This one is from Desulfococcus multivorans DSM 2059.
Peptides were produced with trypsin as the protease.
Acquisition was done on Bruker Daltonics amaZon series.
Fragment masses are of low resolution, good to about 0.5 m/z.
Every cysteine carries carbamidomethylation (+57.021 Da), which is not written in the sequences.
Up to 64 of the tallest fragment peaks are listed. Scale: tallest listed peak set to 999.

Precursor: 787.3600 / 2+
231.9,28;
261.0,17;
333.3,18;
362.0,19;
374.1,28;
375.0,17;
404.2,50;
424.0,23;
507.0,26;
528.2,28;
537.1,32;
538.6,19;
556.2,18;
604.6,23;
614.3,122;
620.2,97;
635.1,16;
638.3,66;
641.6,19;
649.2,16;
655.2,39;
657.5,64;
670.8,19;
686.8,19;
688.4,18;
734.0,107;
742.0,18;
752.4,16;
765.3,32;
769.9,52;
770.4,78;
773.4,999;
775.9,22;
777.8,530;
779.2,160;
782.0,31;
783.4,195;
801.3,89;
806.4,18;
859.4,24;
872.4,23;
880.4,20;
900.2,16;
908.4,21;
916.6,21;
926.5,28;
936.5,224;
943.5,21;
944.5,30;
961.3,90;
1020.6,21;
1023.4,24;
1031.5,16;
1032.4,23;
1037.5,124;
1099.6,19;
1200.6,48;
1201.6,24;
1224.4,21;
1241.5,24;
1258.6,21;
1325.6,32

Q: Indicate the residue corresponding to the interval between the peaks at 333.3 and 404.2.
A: A difference of 70.9 is observed; it matches alanine (A), residue mass 71.0.

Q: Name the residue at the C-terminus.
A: That is arginine (R).

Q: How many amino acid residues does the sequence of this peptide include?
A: 14 residues long.

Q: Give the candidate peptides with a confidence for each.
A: MEIYTYPSNAATGR
ID confidence: firm

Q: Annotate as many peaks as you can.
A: y3 333.3; b3 374.1; y4 404.2; b4 537.1; b5-H2O 620.2; b5 638.3; y12^2 657.5; y8 773.4; precursor-NH3^2 779.2; b6-H2O 783.4; b6 801.3; b7-H2O 880.4; y9 936.5; y10 1037.5; y11 1200.6; y11 13C 1201.6; b11 1241.5; b12-NH3 1325.6

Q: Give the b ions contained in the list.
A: b3, b4, b5, b6 and b11.

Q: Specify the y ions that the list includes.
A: y3, y4, y8, y9, y10, y11 and y12.